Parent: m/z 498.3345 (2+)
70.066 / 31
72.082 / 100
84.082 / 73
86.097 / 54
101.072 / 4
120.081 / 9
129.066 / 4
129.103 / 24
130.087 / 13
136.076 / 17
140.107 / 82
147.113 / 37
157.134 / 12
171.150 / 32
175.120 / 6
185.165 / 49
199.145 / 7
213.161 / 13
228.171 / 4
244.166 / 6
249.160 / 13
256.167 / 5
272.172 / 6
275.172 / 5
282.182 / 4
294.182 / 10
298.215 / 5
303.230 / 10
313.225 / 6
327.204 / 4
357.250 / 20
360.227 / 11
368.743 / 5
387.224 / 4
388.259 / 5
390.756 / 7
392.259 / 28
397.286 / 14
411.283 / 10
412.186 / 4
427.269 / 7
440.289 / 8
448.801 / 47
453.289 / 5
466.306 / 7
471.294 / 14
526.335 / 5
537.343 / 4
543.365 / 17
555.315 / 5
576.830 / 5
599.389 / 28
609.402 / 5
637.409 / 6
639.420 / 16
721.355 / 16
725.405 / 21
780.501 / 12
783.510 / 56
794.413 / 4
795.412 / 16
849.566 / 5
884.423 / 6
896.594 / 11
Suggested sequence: VLK[Propionyl]KNPLK
Confidence: probable
Next best: none in contention
Theoretical neutral mass: 994.6539 Da | Explained intensity: 63% | Cleavages seen: 7 of 7 | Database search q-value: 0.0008 | Residues the ladder does not order: none
Labelled peaks: {"70.066": "imm. P", "72.082": "imm. V", "84.082": "imm. K-NH3", "86.097": "imm. L/I", "129.103": "y1-H2O", "130.087": "y1-NH3", "147.113": "y1", "185.165": "a2", "213.161": "b2", "298.215": "internal-LK[Propionyl]", "313.225": "internal-K[Propionyl]K", "357.250": "y3", "360.227": "b6-NH3^2", "368.743": "b6^2", "392.259": "y6^2", "397.286": "b3", "427.269": "internal-K[Propionyl]KN", "440.289": "y7-NH3^2", "448.801": "y7^2", "471.294": "y4", "599.389": "y5", "639.420": "b5", "783.510": "y6", "849.566": "b7", "896.594": "y7"}

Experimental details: Species of origin: Homo sapiens. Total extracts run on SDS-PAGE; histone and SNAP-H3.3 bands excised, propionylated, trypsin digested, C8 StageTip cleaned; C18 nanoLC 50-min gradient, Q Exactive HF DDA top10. Experimental condition: strain: U2OS; material: cells (histone gel bands from total extract). The proteins were cleaved with trypsin. The measurements used Q Exactive HF as the mass spectrometer and HCD for fragmentation.